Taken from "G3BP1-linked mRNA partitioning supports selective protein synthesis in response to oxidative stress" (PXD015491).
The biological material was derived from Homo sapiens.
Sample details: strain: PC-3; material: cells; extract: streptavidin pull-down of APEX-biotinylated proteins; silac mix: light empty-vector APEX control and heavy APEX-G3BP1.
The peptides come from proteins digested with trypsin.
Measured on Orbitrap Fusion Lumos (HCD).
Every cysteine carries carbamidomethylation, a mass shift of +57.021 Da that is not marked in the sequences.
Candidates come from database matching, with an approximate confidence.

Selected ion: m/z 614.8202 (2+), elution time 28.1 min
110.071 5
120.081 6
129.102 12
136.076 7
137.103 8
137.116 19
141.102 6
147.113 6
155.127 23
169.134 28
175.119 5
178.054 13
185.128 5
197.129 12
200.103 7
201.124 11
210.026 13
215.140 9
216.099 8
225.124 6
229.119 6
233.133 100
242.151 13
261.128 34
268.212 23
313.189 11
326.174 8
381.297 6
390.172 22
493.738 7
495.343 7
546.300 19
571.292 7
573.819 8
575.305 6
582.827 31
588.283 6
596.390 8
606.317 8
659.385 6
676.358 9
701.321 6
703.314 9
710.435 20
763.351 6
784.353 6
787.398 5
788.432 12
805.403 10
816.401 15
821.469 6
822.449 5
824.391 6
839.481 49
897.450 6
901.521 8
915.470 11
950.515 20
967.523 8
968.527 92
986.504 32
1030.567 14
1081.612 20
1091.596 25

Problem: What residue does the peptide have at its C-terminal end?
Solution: That is lysine (K).

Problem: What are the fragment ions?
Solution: y1+ +K[Label:13C(6)15N(2)] at 155.127, y2+ +L at 268.212, y3+ +I at 381.297, y4+ +N at 495.343, y5+ +T at 596.390, y6+ +N at 710.435, y7+ +E at 839.481, y8+ +E at 968.527, y9+ +L at 1081.612, b2+ +M[Oxidation]L at 261.128, b3+ +E at 390.172, y1-H2O+ at 137.116, y7-H2O+ at 821.469, y7-NH3+ at 822.449, y8-H2O+ at 950.515, b2-CH4SO+ at 197.129, b3-CH4SO+ at 326.174, b7-CH4SO+ at 784.353, a2+ at 233.133, prec-CH4SO++ at 582.827, prec-NH3++ at 606.317, internal-NT at 216.099

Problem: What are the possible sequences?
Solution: M[Oxidation]LEENTNILK[Label:13C(6)15N(2)]
Confidence: 99%
Next best: none found